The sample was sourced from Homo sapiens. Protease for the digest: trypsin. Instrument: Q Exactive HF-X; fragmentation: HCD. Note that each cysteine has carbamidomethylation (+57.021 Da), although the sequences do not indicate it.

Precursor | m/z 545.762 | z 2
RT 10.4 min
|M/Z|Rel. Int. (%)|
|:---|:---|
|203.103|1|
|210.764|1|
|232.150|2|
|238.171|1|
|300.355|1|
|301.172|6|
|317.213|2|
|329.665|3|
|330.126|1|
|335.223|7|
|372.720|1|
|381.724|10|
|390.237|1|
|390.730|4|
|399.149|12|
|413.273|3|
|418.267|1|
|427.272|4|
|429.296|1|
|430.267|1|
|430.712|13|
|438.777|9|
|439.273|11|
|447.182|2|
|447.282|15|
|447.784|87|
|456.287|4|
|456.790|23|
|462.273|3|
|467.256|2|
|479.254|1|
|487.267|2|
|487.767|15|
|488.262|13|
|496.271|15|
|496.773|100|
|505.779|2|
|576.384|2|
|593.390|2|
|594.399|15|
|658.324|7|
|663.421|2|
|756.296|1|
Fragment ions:
238.171	y2+
335.223	y3+
594.399	y5+
330.126	b2+
756.296	b5+
317.213	y3-H2O+
576.384	y5-H2O+
663.421	y6-H3PO4+
413.273	y7-H3PO4++
232.150	b2-H3PO4+
399.149	b3-H3PO4+
658.324	b5-H3PO4+
329.665	b5-H3PO4++
496.773	parent-H3PO4++
Candidate sequences:
1) S(+79.97)R(+6.02)S(+79.97)PR(+6.02)PSK(+4.03) (prob. 99%)
Chemical formula: C25[13C]12H65[2H]4N15O18P2
Monoisotopic mass: 1089.5074 Da
Explained intensity: 38%
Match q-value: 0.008
Precursor neutral mass: 1089.509 Da
Stretches of unproven order: S1-R2, P4-R5, S7-K8